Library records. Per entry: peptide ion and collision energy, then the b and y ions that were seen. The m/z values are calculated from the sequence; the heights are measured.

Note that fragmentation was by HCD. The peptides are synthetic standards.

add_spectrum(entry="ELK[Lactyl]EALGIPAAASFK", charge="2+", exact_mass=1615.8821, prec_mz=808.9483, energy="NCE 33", peak_list=[(147.113,64,"y1+"),(243.134,32,"b2+"),(294.181,42,"y2+"),(381.213,137,"y3+"),(443.250,210,"b3+"),(452.250,119,"y4+"),(523.287,114,"y5+"),(572.293,43,"b4+"),(594.325,22,"y6+"),(643.330,60,"b5+"),(691.377,1000,"y7+"),(804.461,80,"y8+"),(813.435,26,"b7+"),(861.483,476,"y9+"),(926.519,18,"b8+"),(974.567,298,"y10+"),(1045.604,293,"y11+"),(1174.647,229,"y12+")])

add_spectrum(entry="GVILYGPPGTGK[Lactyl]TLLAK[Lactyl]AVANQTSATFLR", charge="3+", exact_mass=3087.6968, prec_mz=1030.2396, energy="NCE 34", peak_list=[(157.097,135,"b2+"),(175.119,349,"y1+"),(270.181,822,"b3+"),(288.203,331,"y2+"),(383.265,268,"b4+"),(435.271,127,"y3+"),(536.319,229,"y4+"),(546.329,155,"b5+"),(603.350,82,"b6+"),(607.356,185,"y5+"),(657.359,128,"b13++"),(694.388,335,"y6+"),(795.436,559,"y7+"),(797.456,97,"b8+"),(923.495,248,"y8+"),(1026.591,108,"b20++"),(1037.537,782,"y9+"),(1108.575,1000,"y10+"),(1207.643,632,"y11+"),(1243.684,189,"y23++"),(1278.680,552,"y12+"),(1313.710,90,"b13+"),(1478.796,276,"y13+"),(1539.878,49,"b15+"),(1549.833,217,"y14+"),(1610.915,89,"b16+"),(1662.917,74,"y15+")])

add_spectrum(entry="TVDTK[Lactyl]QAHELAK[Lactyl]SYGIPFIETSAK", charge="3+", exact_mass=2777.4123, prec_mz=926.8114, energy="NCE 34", peak_list=[(147.113,121,"y1+"),(201.123,146,"b2+"),(218.150,38,"y2+"),(305.182,56,"y3+"),(316.150,98,"b3+"),(406.230,160,"y4+"),(417.198,25,"b4+"),(446.742,103,"y8++"),(535.272,110,"y5+"),(541.759,19,"b9++"),(617.314,21,"b5+"),(633.820,28,"b11++"),(648.356,152,"y6+"),(733.878,21,"b12++"),(777.394,25,"b13++"),(795.425,71,"y7+"),(887.436,37,"b15++"),(892.477,1000,"y8+"),(953.469,70,"b8+"),(1005.562,70,"y9+"),(1062.583,276,"y10+"),(1082.511,151,"b9+"),(1195.595,188,"b10+"),(1225.646,91,"y11+"),(1266.632,337,"b11+"),(1312.678,108,"y12+"),(1466.749,64,"b12+"),(1553.781,27,"b13+"),(1583.832,28,"y14+")])

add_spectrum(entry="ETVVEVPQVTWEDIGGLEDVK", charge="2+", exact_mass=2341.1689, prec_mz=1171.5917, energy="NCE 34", peak_list=[(147.113,284,"y1+"),(231.098,461,"b2+"),(246.181,334,"y2+"),(330.166,1000,"b3+"),(361.208,219,"y3+"),(429.234,887,"b4+"),(490.251,207,"y4+"),(558.277,559,"b5+"),(603.335,136,"y5+"),(660.356,285,"y6+"),(717.378,901,"y7+"),(830.462,698,"y8+"),(945.489,453,"y9+"),(1074.531,173,"y10+"),(1260.611,214,"y11+"),(1361.658,417,"y12+"),(1460.727,115,"y13+"),(1685.838,459,"y15+")])

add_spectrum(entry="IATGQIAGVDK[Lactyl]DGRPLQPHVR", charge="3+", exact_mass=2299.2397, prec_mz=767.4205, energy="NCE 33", peak_list=[(175.119,128,"y1+"),(185.128,142,"b2+"),(286.176,53,"b3+"),(343.198,16,"b4+"),(471.256,60,"b5+"),(508.299,54,"y4+"),(530.312,244,"y9++"),(687.884,228,"y11++"),(745.397,113,"y12++"),(794.931,57,"y13++"),(823.442,638,"y14++"),(846.494,86,"y7+"),(858.961,1000,"y15++"),(915.503,468,"y16++"),(979.532,89,"y17++"),(1008.043,283,"y18++"),(1058.567,280,"y19++"),(1094.085,111,"y20++")])

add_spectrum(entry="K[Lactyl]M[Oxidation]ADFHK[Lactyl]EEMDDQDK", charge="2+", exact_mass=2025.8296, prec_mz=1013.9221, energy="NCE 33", peak_list=[(147.113,543,"y1+"),(262.140,542,"y2+"),(505.225,795,"y4+"),(620.252,410,"y5+"),(673.780,424,"y10++"),(747.314,395,"y11++"),(751.293,369,"y6+"),(1009.378,454,"y8+"),(1209.494,1000,"y9+"),(1346.553,705,"y10+")])